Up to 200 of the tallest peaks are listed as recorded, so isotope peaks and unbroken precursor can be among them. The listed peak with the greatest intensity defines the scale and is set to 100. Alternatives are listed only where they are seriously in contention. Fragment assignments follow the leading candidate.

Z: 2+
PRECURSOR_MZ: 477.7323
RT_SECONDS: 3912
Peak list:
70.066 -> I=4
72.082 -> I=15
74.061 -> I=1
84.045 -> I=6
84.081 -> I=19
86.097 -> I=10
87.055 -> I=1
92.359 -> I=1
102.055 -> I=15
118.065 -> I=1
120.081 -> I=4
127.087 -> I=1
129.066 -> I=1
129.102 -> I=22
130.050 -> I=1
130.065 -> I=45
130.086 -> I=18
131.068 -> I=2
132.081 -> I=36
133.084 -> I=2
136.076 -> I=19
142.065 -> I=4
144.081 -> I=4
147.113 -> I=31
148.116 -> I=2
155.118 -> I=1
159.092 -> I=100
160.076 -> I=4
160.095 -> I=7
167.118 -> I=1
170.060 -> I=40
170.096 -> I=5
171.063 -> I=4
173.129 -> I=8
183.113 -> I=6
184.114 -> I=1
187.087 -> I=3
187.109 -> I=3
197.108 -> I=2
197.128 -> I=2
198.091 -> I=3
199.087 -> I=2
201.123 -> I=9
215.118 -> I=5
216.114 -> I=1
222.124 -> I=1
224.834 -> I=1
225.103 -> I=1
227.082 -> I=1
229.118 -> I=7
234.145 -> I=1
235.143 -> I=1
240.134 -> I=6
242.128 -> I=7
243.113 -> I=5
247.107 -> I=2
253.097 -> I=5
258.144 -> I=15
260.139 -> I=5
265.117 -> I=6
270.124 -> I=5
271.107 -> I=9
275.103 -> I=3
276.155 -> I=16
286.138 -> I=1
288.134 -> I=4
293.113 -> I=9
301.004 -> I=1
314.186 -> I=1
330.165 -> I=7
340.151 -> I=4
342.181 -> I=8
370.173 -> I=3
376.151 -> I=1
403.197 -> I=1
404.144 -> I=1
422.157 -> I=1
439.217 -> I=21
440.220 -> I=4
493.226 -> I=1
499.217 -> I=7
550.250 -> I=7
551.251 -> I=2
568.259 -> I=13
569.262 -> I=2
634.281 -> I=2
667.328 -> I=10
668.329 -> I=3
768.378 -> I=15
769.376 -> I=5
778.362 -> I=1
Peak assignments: y1 at 147.113, y2 at 276.155, y3 at 439.217, y4 at 568.259, y5 at 667.328, y6 at 768.378, b2 at 288.134, y1-18 at 129.102, y1-17 at 130.086, y2-18 at 258.144, y4-18 at 550.250, b2-18 at 270.124, a2 at 260.139, int. TV-28 at 173.129, int. TV-18 at 183.113, int. TV at 201.123, int. VE at 229.118, int. EY-28 at 265.117, int. EY-18 at 275.103, int. EY at 293.113, int. TVE at 330.165, int. EYE-18 at 404.144, int. EYE at 422.157, int. TVEY at 493.226, imm V at 72.082, imm T at 74.061, imm E-18 at 84.045, imm K-17 at 84.081, imm E at 102.055, imm Y at 136.076, imm W at 159.092, y1 M+1 at 148.116, imm W M+1 at 160.095, int. TV-18 M+1 at 184.114, y3 M+1 at 440.220, y4-18 M+1 at 551.251, y4 M+1 at 569.262, y5 M+1 at 668.329, y6 M+1 at 769.376
ID: WTVEYEK
Confidence in the match: 0.99
Elemental formula: C45H63N9O14; Theoretical neutral mass: 953.4494 Da; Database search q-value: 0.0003; From protein: Bet v I/Major latex protein domain-containing protein (LOC100500325, C6T1D7); Position in protein: 117-123; Protein's organism: Glycine max; Precursor neutral mass: 953.450 Da

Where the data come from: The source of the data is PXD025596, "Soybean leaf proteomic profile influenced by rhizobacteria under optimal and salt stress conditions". Taxon: Glycine max. Sample details: material: leaf; setting: growth chamber, vermiculite; time: 28 days after planting. Protein cleavage by trypsin. The instrument was Q Exactive HF.